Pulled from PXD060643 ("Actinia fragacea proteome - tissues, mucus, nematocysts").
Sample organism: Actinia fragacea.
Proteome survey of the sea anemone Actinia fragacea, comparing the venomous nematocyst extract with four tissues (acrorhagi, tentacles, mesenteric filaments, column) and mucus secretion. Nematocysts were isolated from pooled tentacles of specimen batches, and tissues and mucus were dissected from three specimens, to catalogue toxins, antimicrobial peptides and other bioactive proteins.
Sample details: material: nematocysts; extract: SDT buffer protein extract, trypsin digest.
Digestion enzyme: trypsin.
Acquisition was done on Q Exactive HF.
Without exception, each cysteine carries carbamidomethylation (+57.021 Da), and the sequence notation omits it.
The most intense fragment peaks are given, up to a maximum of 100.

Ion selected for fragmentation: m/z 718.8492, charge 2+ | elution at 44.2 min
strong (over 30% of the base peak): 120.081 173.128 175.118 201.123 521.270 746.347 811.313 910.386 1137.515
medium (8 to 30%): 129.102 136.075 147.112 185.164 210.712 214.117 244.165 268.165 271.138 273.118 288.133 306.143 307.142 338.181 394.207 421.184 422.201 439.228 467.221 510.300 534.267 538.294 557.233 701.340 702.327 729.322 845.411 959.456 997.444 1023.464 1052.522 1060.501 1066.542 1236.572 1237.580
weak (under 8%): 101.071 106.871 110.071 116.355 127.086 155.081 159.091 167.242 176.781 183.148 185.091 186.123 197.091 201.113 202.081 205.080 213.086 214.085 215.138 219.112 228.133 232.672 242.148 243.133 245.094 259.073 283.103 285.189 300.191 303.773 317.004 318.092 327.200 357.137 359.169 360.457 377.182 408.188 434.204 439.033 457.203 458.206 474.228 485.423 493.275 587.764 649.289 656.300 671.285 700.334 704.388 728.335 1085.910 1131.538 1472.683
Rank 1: TVVNLVNDDEYR
Confidence: 90%
Mods: none; Molecular formula: C61H97N17O23; Explained intensity: 26%; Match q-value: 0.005; Protein: Sodium/calcium exchanger 3-like (LOC116288705, A0A6P8H4W5); Location: 560-571; Order not fixed by the main ion series: T1-V2, N7-D9
Peak identities: b2 201.123 | a2 173.128 | y7 910.386 | y1 175.118 | y6 811.313 | y9 1137.515 | imm Y 136.075 | y8 1023.464 | y10 1236.572 | y2 338.181 | y3 467.221 | int. VNL 327.200 | b3 300.191
Likely co-fragmented peptide: GTFATNVPDLNCK (2+, m/z 718.85): y1 147.112 | b3 306.143 | y2 307.142 | b4 377.182 | y3 421.184 | y4 534.267 | y6 746.347 | y7 845.411 | y8 959.456 | y9 1060.501 | y10 1131.538